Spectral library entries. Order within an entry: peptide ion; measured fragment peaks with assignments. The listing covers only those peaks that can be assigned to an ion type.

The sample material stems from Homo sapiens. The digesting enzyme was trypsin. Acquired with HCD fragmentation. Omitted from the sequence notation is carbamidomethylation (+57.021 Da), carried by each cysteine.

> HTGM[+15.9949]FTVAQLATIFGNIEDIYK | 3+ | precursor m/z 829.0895
110.072:73 <imm(H)>
120.082:210 <imm(F)>
129.103:124 <y1-18>
130.087:118 <y1-17>
136.076:70 <imm(Y)>
147.114:171 <y1>
200.104:314 <int. AQ>
239.114:96 <b2>
292.167:64 <y2-18>
310.178:347 <y2>
313.188:75 <int. AQL>
319.142:75 <int. FGN>
337.143:292 <b6-18^2>
346.148:75 <b6^2>
358.162:67 <int. IED>
386.677:331 <b7-18^2>
395.683:132 <b7^2>
422.198:66 <b8-18^2>
423.261:148 <y3>
431.202:337 <b8^2>
443.172:74 <b4>
486.224:58 <b9-18^2>
495.233:132 <b9^2>
538.290:314 <y4>
542.768:152 <b10-18^2>
551.774:339 <b10^2>
590.242:95 <b5>
628.810:136 <b12-18^2>
637.815:63 <b12^2>
667.332:211 <y5>
673.279:218 <b6-18>
691.287:162 <b6>
726.357:75 <b7-64>
762.365:65 <a7>
772.349:239 <b7-18>
780.415:86 <y6>
790.359:593 <b7>
797.401:55 <b8-64>
843.387:64 <b8-18>
861.396:291 <b8>
894.460:150 <y7>
925.457:149 <b9-64>
951.483:603 <y8>
971.446:129 <b9-18>
989.455:999 <b9>
1038.546:55 <b10-64>
1098.551:659 <y9>
1102.540:114 <b10>
1211.634:93 <y10>
1256.615:268 <b12-18>
1312.679:95 <y11>
Estimated probability: 0.99

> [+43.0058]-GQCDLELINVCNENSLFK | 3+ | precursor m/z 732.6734
120.081:257 <imm(F)>
129.102:190 <y1-18>
133.043:438 <imm(C(cam))>
147.113:516 <y1>
201.099:193 <a2>
229.093:566 <b2>
294.181:402 <y2>
356.220:182 <int. LEL>
358.161:296 <int. DLE>
389.125:272 <b3>
389.150:454 <int. CDL>
404.124:388 <int. QCD>
407.267:319 <y3>
471.248:220 <int. DLEL>
487.124:251 <b4-17>
494.299:198 <y4>
504.151:824 <b4>
518.192:542 <int. CDLE>
608.341:446 <y5>
617.234:654 <b5>
728.269:184 <b6-18>
737.386:399 <y6>
746.280:354 <b6>
834.405:176 <y7-17>
851.428:710 <y7>
1011.458:999 <y8>
1110.532:358 <y9>
1207.548:191 <y10-17>
1224.567:625 <y10>
Estimated probability: 0.99